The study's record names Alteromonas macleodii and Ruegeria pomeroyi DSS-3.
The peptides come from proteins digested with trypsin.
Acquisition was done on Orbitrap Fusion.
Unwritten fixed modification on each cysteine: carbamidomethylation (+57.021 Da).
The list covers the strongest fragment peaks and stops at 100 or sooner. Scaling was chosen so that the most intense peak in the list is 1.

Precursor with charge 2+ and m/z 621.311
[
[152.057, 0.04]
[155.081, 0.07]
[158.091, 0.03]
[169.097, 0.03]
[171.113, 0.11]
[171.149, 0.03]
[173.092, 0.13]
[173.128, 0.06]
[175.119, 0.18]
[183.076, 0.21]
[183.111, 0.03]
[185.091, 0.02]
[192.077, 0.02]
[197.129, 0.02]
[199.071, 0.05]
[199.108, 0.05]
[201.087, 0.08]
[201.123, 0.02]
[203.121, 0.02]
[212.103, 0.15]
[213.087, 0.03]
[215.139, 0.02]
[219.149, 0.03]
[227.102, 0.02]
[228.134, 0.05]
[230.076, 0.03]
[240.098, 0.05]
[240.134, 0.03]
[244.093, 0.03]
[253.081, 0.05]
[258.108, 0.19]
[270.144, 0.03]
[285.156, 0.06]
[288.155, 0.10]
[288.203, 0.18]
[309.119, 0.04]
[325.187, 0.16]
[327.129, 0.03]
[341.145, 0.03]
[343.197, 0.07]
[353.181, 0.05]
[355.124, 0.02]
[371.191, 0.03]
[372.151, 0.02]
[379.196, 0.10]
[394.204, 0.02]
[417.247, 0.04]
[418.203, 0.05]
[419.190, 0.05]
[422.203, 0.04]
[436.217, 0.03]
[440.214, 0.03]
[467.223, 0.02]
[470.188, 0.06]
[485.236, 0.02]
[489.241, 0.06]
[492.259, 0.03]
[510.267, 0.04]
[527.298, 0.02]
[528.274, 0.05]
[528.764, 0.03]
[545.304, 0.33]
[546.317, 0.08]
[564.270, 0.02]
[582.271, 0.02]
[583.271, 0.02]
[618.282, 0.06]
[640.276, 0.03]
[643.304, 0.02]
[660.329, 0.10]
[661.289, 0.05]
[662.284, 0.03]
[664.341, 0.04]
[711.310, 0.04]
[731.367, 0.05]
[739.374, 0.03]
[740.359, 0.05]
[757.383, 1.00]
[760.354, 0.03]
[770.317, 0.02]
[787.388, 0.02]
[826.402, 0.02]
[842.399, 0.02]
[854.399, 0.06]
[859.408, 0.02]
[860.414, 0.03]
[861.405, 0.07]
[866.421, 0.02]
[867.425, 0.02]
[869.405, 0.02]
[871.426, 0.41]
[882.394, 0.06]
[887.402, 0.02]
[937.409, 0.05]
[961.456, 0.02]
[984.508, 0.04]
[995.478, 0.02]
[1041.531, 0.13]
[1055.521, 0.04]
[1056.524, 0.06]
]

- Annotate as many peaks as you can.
    175.119 y(1)
  288.203 y(2)
  417.247 y(3)
  545.304 y(4)
  660.329 y(5)
  757.383 y(6)
  379.196 y(6)^2
  871.426 y(7)
  436.217 y(7)^2
  984.508 y(8)
  1041.531 y(9)
  201.087 b(2)
  258.108 b(3)
  371.191 b(4)
  485.236 b(5)
  158.091 y(1)-NH3
  527.298 y(4)-H2O
  528.274 y(4)-NH3
  643.304 y(5)-NH3
  739.374 y(6)-H2O
  740.359 y(6)-NH3
  854.399 y(7)-NH3
  183.076 b(2)-H2O
  240.098 b(3)-H2O
  353.181 b(4)-H2O
  467.223 b(5)-H2O
  173.092 a(2)
  343.197 a(4)
  171.113 int GL
  185.091 int PD-CO
  212.103 int NP
  213.087 int PD
  228.134 int LN
  244.093 int DQ
  285.156 int GLN
  325.187 int LNP
  327.129 int NPD
  341.145 int PDQ
  440.214 int LNPD
  470.188 int PDQE
  583.271 int PDQEI

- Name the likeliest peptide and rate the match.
  1) EAGLNPDQEIR - 0.99

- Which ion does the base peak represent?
  The peak at m/z 757.383 belongs to y(6), i.e. the last 6 residues (PDQEIR), charge 1+.

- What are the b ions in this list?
  b2, b3, b4 and b5.